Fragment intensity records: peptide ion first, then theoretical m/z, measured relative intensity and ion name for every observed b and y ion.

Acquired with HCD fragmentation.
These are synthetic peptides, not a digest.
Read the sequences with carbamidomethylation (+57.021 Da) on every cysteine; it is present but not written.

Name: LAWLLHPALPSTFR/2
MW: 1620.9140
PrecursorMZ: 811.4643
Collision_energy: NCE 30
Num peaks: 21
175.12 3 y1
371.21 25 b3
444.75 2 y8++
484.29 22 b4
513.28 13 y9++
569.82 2 y10++
597.38 9 b5
607.32 11 y5
626.36 5 y11++
719.40 8 y12++
720.40 3 y6
734.43 24 b6
754.92 2 y13++
791.44 4 y7
831.49 1 b7
888.49 100 y8
902.52 1 b8
1015.61 3 b9
1025.55 37 y9
1138.64 13 y10
1251.72 3 y11

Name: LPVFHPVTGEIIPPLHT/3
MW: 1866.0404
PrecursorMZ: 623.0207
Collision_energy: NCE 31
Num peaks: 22
211.14 4 b2
257.12 8 y2
282.66 18 y5++
339.20 2 y6++
395.73 1 b7++
446.26 3 b8++
467.26 10 y4
474.77 1 b9++
539.30 20 y10++
564.31 100 y5
594.34 8 b5
595.83 4 b11++
677.40 10 y6
790.46 4 b7
828.96 2 y15++
877.49 3 y16++
948.53 1 b9
976.55 1 y9
1077.57 26 b10
1190.66 18 b11
1273.72 2 y12
1303.74 2 b12

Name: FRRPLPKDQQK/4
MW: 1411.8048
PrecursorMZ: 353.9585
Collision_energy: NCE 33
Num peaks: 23
147.11 15 y1
230.64 21 b3++
275.17 5 y2
279.17 13 b4++
299.19 2 b7+++
304.18 5 b2
335.71 100 b5++
337.53 23 b8+++
372.21 8 y6++
380.22 6 b9+++
384.24 30 b6++
403.23 3 y3
422.91 3 b10+++
448.28 32 b7++
460.28 6 b3
505.80 47 b8++
518.26 15 y4
557.33 4 b4
569.83 12 b9++
646.35 5 y5
670.41 3 b5
743.40 5 y6
767.47 5 b6

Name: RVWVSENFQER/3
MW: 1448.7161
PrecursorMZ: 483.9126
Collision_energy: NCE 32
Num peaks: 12
175.12 100 y1
256.18 16 b2
304.16 18 y2
432.22 33 y3
442.26 53 b3
541.32 47 b4
579.29 33 y4
628.36 26 b5
693.33 32 y5
757.40 22 b6
871.44 15 b7
909.41 15 y7

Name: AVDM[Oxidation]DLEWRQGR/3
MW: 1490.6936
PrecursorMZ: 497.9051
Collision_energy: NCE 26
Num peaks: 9
171.11 9 b2
286.14 2 b3
351.69 4 y5++
416.21 1 y6++
472.76 5 y7++
530.27 6 y8++
603.79 10 y9++
661.30 100 y10++
710.84 5 y11++

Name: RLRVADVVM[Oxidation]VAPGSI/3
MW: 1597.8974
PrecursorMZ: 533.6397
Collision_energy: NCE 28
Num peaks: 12
132.10 5 y1
219.13 5 y2
276.16 1 y3
356.22 3 b6++
373.21 32 y4
444.25 1 y5
455.29 2 b8++
528.80 11 b9++
578.34 22 b10++
613.86 100 b11++
690.89 9 b13++
734.41 12 b14++

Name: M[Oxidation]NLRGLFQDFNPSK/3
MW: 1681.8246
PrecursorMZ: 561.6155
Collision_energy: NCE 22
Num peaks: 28
147.11 7 y1
234.14 2 y2
262.09 9 b2
266.14 2 b4++
331.20 28 y3
351.19 23 b6++
354.17 5 y6++
375.17 7 b3
418.20 28 y7++
424.73 35 b7++
445.24 16 y4
488.76 49 b8++
491.74 42 y8++
531.27 7 b4
546.27 44 b9++
588.29 5 b5
592.31 37 y5
619.80 5 b10++
654.84 19 y11++
676.82 12 b11++
701.38 49 b6
707.34 100 y6
711.38 30 y12++
768.40 19 y13++
835.39 53 y7
848.44 33 b7
976.50 5 b8
982.46 19 y8

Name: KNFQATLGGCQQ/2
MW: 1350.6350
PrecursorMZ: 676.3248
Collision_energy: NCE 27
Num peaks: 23
147.08 100 y1
243.15 8 b2
275.14 33 y2
390.21 8 b3
430.73 8 b8++
435.17 14 y3
459.25 8 b9++
492.19 8 y4
518.27 20 b4
539.26 4 b10++
549.21 41 y5
589.31 35 b5
603.29 10 b11++
662.29 29 y6
690.36 33 b6
763.34 18 y7
803.44 59 b7
834.38 14 y8
860.46 20 b8
917.48 20 b9
962.44 4 y9
1077.51 33 b10
1205.57 27 b11

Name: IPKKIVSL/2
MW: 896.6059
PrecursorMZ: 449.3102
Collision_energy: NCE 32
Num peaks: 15
132.10 11 y1
211.14 3 b2
219.13 20 y2
318.20 2 y3
339.24 1 b3
344.24 2 y6++
383.76 7 b7++
392.77 100 y7++
467.33 12 b4
559.38 11 y5
580.42 3 b5
679.49 5 b6
687.48 17 y6
766.52 5 b7
784.53 32 y7